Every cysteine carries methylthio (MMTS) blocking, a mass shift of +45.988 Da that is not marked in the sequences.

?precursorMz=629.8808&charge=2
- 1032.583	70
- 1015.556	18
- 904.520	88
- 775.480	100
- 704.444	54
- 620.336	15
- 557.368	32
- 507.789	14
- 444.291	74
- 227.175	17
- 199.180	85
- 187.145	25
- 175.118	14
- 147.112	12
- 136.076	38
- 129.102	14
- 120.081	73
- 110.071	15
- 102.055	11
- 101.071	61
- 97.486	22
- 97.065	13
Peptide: LLQEAFLGLVR (99%)
Modifications: none
Chemical formula: C59H99N15O15
Backbone bonds with an ion: 7 of 10
Source protein: Vacuolar protein sorting-associated protein 8 (VPS8, P39702)
Protein positions: 1103-1113
Taxon: Saccharomyces cerevisiae
Residues the ladder does not order: G8-V10
Interpreted peaks: 175.118 is y1, 444.291 is y4, 557.368 is y5, 704.444 is y6, 775.480 is y7, 904.520 is y8, 1032.583 is y9, 227.175 is b2, 1015.556 is y9-17, 507.789 is y9-18(2+), 199.180 is a2, 101.071 is immonium Q, 102.055 is immonium E, 120.081 is immonium F

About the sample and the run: Sampled organism(s): Saccharomyces cerevisiae. Experimental condition: material: whole cell lysate, affinity pulldown eluate; medium: YPD; time: mid-exponential phase. enzyme=trypsin. MS instrument: Q Exactive.